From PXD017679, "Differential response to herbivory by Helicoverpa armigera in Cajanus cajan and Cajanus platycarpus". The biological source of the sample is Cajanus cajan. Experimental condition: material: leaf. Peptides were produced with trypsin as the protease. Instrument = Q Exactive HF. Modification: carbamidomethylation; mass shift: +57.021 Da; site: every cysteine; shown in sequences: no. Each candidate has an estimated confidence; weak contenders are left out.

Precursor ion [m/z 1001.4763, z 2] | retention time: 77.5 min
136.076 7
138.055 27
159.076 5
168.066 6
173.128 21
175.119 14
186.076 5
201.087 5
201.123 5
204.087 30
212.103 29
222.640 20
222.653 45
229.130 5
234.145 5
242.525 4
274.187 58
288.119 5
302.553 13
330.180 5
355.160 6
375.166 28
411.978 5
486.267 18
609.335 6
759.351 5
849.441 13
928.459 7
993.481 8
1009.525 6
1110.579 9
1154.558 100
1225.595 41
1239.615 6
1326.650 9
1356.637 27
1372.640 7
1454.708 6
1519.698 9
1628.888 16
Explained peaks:
- 175.119: y1 +R
- 274.187: y2 +V
- 486.267: y4 +PD
- 928.459: y7 +QWQ
- 1154.558: y9 +PE
- 1225.595: y10 +A
- 1356.637: y11 +M
- 1519.698: y12 +Y
- 759.351: b7-H2O
- 159.076: int(GT)
- 212.103: int(PN)
- 355.160: int(PEQ)
- 375.166: int(PNY)
- 136.076: Y immonium
Best hit: LGTPNYMAPEQWQPDVR
Posterior probability: 0.99
Not ruled out: none in contention
Mods: none
Formula: C89H132N24O27S
Matched intensity: 55%
Protein match: E3 ubiquitin-protein ligase KEG (KK1_035150, A0A151RLH9)
Species: Cajanus cajan
Precursor neutral mass: 2000.938 Da
Further peaks fit a co-eluting peptide: IFSAEQSETGETLYGLTR [z=2] - y5 609.335, y9 1009.525, y10 1110.579, y11 1239.615, y12 1326.650, y13 1454.708